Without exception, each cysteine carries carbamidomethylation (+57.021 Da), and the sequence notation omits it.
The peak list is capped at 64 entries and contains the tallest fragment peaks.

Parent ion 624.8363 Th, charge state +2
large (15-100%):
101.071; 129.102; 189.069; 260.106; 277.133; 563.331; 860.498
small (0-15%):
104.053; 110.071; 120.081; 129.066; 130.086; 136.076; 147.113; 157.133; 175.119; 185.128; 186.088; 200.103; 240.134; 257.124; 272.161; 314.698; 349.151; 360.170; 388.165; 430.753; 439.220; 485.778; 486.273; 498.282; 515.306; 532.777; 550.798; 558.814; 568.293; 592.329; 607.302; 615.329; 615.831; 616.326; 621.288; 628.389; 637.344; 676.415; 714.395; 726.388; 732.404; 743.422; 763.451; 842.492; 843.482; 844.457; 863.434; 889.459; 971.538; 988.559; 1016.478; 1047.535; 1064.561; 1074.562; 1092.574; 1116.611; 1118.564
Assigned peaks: 175.119 -> y1, 515.306 -> y4, 628.389 -> y5, 314.698 -> y5^2, 743.422 -> y6, 532.777 -> y9^2, 568.293 -> y10^2, 185.128 -> b2, 272.161 -> b3, 621.288 -> b6, 1074.562 -> b10, 498.282 -> y4-NH3, 726.388 -> y6-NH3, 889.459 -> y7-NH3, 1118.564 -> y10-NH3, 157.133 -> a2, 615.831 -> precursor-H2O^2, 616.326 -> precursor-NH3^2, 136.076 -> Imm-Y
Putative IDs:
  IASAYDIPSRR (0.95)
Modified residues: none; Chemical formula: C54H89N17O17; Intensity explained: 21%; Cleavages seen: 7 of 10; Precursor neutral mass: 1247.658 Da
Looks chimeric with: MGAQPSLPYRK, charge 2, m/z 624.33; its peaks: 147.113 -> y1, 189.069 -> b2, 260.106 -> b3, 388.165 -> b4, 563.331 -> y4, 676.415 -> y5, 763.451 -> y6, 860.498 -> y7, 988.559 -> y8, 1116.611 -> y10

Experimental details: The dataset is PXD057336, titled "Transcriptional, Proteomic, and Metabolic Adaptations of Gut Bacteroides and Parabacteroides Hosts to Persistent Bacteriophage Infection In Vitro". The peptides result from digestion with trypsin. MS/MS on Orbitrap Exploris 480, fragmentation by HCD.